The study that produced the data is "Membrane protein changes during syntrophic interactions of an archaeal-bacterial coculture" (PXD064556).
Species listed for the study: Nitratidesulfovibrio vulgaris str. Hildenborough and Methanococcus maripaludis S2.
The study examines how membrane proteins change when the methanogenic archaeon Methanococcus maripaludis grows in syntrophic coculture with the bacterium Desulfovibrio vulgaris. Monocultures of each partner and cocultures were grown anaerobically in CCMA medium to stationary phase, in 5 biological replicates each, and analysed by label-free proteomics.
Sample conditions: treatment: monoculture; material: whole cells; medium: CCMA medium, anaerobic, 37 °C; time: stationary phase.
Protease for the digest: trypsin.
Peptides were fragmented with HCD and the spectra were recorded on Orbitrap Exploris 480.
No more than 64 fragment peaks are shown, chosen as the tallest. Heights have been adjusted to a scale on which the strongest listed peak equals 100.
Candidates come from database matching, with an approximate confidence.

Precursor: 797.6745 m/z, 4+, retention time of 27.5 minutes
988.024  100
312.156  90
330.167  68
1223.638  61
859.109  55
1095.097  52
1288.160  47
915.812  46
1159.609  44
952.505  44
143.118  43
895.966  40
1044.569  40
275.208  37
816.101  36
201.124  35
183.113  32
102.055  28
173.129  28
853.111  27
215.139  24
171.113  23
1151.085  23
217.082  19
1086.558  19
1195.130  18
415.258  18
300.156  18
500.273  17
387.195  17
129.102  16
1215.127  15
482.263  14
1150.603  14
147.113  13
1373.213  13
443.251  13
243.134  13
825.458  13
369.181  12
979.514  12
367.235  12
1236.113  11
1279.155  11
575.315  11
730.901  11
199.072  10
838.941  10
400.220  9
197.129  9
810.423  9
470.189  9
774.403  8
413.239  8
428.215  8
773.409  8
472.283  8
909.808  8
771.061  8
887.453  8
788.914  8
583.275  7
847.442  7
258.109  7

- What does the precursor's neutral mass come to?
  3186.669 Da, where the mass equals 4 times (m/z − 1.00728).

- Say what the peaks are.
  147.11: y_1, 275.21: y_2, 575.32: y_5, 825.46: y_7, 730.90: y_12^2, 838.94: y_14^2, 895.97: y_15^2, 952.51: y_16^2, 988.02: y_17^2, 1044.57: y_18^2, 1095.10: y_19^2, 1159.61: y_20^2, 773.41: y_20^3, 1195.13: y_21^2, 1223.64: y_22^2, 816.10: y_22^3, 1288.16: y_23^2, 859.11: y_23^3, 1373.21: y_25^2, 915.81: y_25^3, 201.12: b_2, 330.17: b_3, 443.25: b_4, 500.27: b_5, 909.81: b_25^3, 129.10: y_1-H2O, 887.45: y_15-NH3^2, 979.51: y_17-NH3^2, 1150.60: y_20-H2O^2, 1215.13: y_22-NH3^2, 1279.16: y_23-H2O^2, 183.11: b_2-H2O, 312.16: b_3-H2O, 482.26: b_5-H2O, 173.13: a_2, 415.26: a_4, 143.12: internal IG-CO, 171.11: internal IG, 197.13: internal TI-H2O, 199.07: internal SE-H2O, 215.14: internal TI, 217.08: internal SE, 243.13: internal EI, 258.11: internal EGA, 300.16: internal EIG, 400.22: internal AINT, 413.24: internal EIGI, 102.06: imm(E)

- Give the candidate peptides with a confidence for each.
  LSEIGIEGAETIAINTDKQHLEHINADKK
Confidence: 0.99